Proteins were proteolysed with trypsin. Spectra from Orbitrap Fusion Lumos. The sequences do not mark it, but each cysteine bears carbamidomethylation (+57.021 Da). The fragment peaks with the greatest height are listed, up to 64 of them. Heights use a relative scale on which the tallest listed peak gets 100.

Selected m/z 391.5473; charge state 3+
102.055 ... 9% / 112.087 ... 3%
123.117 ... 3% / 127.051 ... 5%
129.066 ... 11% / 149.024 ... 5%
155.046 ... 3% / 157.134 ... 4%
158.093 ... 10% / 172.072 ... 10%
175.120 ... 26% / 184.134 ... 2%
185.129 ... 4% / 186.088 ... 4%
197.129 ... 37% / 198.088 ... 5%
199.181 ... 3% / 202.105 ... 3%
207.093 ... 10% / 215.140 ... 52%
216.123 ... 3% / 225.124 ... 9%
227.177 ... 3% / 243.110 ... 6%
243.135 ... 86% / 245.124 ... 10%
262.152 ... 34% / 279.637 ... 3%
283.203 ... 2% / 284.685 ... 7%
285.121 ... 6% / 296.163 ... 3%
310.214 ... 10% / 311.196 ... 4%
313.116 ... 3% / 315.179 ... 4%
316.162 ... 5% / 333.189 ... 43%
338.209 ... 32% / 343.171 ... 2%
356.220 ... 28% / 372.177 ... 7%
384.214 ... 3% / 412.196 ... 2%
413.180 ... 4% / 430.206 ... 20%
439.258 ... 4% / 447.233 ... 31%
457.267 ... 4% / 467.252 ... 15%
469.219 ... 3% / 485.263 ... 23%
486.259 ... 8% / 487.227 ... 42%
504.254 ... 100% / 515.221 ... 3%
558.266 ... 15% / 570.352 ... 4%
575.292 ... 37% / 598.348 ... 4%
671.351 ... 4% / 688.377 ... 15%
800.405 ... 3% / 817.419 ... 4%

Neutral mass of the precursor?
In daltons, 1171.620, from (m/z − 1.00728) × 3.

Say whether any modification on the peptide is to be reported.
No reportable modification.

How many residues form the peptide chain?
Peptide length = 11 residues.

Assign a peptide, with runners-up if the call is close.
EILELAGNASR (near certain, 99%)

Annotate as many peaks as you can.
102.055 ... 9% [a1] / 112.087 ... 3% [immonium R-NH3]
123.117 ... 3% [none] / 127.051 ... 5% [none]
129.066 ... 11% [int(AG)] / 149.024 ... 5% [none]
155.046 ... 3% [none] / 157.134 ... 4% [int(LA-CO)]
158.093 ... 10% [y1-NH3] / 172.072 ... 10% [int(GN)]
175.120 ... 26% [y1] / 184.134 ... 2% [none]
185.129 ... 4% [int(LA)] / 186.088 ... 4% [int(NA)]
197.129 ... 37% [none] / 198.088 ... 5% [none]
199.181 ... 3% [int(IL-CO)] / 202.105 ... 3% [none]
207.093 ... 10% [none] / 215.140 ... 52% [a2]
216.123 ... 3% [none] / 225.124 ... 9% [b2-H2O]
227.177 ... 3% [int(IL)] / 243.110 ... 6% [int(AGN)]
243.135 ... 86% [b2] / 245.124 ... 10% [y2-NH3]
262.152 ... 34% [y2] / 279.637 ... 3% [y6-NH3^2]
283.203 ... 2% [none] / 284.685 ... 7% [none]
285.121 ... 6% [none] / 296.163 ... 3% [none]
310.214 ... 10% [none] / 311.196 ... 4% [none]
313.116 ... 3% [none] / 315.179 ... 4% [y3-H2O]
316.162 ... 5% [y3-NH3] / 333.189 ... 43% [y3]
338.209 ... 32% [b3-H2O] / 343.171 ... 2% [none]
356.220 ... 28% [b3] / 372.177 ... 7% [none]
384.214 ... 3% [none] / 412.196 ... 2% [none]
413.180 ... 4% [none] / 430.206 ... 20% [y4-NH3]
439.258 ... 4% [none] / 447.233 ... 31% [y4]
457.267 ... 4% [a4] / 467.252 ... 15% [b4-H2O]
469.219 ... 3% [none] / 485.263 ... 23% [b4]
486.259 ... 8% [none] / 487.227 ... 42% [y5-NH3]
504.254 ... 100% [y5] / 515.221 ... 3% [none]
558.266 ... 15% [y6-NH3] / 570.352 ... 4% [a5]
575.292 ... 37% [y6] / 598.348 ... 4% [b5]
671.351 ... 4% [y7-NH3] / 688.377 ... 15% [y7]
800.405 ... 3% [none] / 817.419 ... 4% [y8]